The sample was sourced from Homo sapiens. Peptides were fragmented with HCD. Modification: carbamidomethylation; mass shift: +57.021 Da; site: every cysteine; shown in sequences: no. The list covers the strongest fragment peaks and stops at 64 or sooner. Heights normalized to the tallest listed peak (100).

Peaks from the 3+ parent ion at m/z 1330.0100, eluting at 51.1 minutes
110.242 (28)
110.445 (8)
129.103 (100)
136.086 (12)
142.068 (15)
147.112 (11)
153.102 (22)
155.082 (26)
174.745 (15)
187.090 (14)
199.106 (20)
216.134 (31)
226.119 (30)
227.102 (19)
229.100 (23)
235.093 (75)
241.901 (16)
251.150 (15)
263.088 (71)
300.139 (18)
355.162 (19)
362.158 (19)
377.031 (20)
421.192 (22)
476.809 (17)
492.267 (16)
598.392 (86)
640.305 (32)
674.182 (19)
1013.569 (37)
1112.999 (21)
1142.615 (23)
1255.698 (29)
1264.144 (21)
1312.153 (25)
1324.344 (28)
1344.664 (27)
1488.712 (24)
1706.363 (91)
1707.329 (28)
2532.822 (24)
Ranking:
  MMVSKPEQWVKPMAVAGANQYTFHLEATENPGALIK at M+1, 30%
  MMVSKPEQWVKPMAVAGAN(+0.98)QYTFHLEATENPGALIK, 15%
  MMVSKPEQWVKPMAVAGANQ(+0.98)YTFHLEATENPGALIK, 10%
Fragment matches (top candidate): 129.10: y1-H2O, 147.11: y1, 226.12: PGA internal, 235.09: a2, 263.09: b2, 300.14: PMA internal, 355.16: PEQ internal, 362.16: b3, 598.39: y6, 1013.57: y10, 1142.62: y11, 1255.70: y12, 1344.66: b11